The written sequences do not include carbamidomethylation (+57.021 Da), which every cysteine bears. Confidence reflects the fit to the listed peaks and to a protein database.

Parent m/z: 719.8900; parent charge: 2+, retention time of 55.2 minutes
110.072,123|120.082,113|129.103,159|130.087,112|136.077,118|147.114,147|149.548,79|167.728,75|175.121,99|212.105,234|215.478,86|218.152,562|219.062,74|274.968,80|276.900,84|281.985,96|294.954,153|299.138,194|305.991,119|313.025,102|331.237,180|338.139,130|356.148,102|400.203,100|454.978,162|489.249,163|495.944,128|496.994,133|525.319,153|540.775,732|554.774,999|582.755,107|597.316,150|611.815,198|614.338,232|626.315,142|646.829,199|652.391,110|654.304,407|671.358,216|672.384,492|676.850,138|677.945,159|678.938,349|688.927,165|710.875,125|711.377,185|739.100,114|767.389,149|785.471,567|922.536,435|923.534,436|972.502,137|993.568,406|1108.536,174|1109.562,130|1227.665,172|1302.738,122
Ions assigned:
147.114: y1
218.152: y2
331.237: y3
525.319: y5
672.384: y6
785.471: y7
922.536: y8
993.568: y9
1227.665: y11
614.338: y11++
671.358: y12++
212.105: b2
299.138: b3
654.304: b6
767.389: b7
1108.536: b10
554.774: b10++
646.829: b12++
129.103: y1-H2O
130.087: y1-NH3
710.875: prec-H2O++
711.377: prec-NH3++
110.072: imm H
120.082: imm F
923.534: y8 isotope
Best match: PNSFAHIFGHIAK
Conf.: almost certain, 99%
Not ruled out: none
Monoisotopic mass: 1437.7517 Da; Protein: Kinesin-like protein KIF3A (KIF3A, Q9Y496); Residues: 124-136; Measured neutral mass: 1437.765 Da; Residues the ladder does not order: G9-H10

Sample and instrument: Species of origin: Homo sapiens. The spectra were recorded with HCD fragmentation.